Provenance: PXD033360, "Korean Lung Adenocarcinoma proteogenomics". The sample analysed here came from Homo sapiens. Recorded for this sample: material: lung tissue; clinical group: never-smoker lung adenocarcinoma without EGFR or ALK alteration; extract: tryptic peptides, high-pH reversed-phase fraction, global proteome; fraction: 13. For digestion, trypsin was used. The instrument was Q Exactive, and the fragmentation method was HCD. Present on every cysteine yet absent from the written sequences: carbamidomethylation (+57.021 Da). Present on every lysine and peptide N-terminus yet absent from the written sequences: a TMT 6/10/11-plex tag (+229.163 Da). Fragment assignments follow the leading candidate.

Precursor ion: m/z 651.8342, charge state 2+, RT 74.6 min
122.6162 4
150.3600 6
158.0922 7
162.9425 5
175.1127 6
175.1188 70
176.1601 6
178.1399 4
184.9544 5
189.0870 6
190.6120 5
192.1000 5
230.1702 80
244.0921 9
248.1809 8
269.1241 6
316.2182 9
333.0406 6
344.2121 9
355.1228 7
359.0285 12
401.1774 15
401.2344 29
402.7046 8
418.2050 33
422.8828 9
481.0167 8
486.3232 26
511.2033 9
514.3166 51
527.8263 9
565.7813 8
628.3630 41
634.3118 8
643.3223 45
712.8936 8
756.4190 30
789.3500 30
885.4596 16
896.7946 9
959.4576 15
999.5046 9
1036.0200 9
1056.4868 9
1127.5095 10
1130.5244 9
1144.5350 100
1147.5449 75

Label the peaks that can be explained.
y1 +R = 175.1188, y3 +NE = 418.2050, y6 +NQE = 789.3500, y8 +GL = 959.4576, b1 +N = 344.2121, b2 +G = 401.2344, b3 +L = 514.3166, b4 +N = 628.3630, b5 +Q = 756.4190, b6 +E = 885.4596, b7 +N = 999.5046, y1-17 = 158.0922, y3-17 = 401.1774, a1 = 316.2182, a3 = 486.3232, precursor-17^2 = 643.3223, EN internal = 244.0921, intact tag = 230.1702

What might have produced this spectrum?
NGLNQENER
Assignment confidence: very strong, 99%

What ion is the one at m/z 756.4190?
The peak at m/z 756.4190 is the ion b5, which here means the first 5 residues (NGLNQ), charge 1+.